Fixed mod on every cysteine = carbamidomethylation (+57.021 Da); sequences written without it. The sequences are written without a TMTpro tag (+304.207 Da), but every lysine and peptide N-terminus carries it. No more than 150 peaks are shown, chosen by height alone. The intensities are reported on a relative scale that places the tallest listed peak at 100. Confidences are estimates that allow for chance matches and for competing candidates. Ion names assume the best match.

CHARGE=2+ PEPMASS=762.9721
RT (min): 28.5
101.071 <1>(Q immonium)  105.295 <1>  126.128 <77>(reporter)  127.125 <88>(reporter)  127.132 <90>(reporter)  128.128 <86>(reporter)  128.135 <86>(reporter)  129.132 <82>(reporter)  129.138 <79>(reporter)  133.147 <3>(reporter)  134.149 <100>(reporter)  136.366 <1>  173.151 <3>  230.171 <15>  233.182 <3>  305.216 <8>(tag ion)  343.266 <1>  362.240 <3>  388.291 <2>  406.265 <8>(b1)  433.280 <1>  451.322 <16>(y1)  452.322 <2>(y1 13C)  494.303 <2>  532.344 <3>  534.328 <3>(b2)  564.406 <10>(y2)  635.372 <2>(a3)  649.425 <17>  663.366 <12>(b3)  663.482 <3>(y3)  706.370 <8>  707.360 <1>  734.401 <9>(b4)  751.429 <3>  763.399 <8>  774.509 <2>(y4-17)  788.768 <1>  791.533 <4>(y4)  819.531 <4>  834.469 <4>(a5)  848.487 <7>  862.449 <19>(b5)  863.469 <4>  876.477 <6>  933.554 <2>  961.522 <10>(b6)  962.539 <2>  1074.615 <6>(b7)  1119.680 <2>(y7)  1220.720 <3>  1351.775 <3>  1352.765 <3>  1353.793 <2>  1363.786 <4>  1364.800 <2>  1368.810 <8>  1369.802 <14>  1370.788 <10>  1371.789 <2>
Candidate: TQEAQVLK
ID confidence: confident
Monoisotopic mass: 1523.9168 Da
Error: +8.4 ppm
Explained intensity: 85%
Bonds covered: 7 of 7
Observed mass: 1523.930 Da
Stretches of unproven order: none

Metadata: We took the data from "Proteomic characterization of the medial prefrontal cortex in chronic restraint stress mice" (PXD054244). The material is from Mus musculus. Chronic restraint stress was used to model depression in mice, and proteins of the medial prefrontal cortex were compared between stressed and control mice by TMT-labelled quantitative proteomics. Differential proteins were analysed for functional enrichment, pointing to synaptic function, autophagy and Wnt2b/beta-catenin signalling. The proteins were cleaved with trypsin. Mass spectrometer: Orbitrap Fusion Lumos.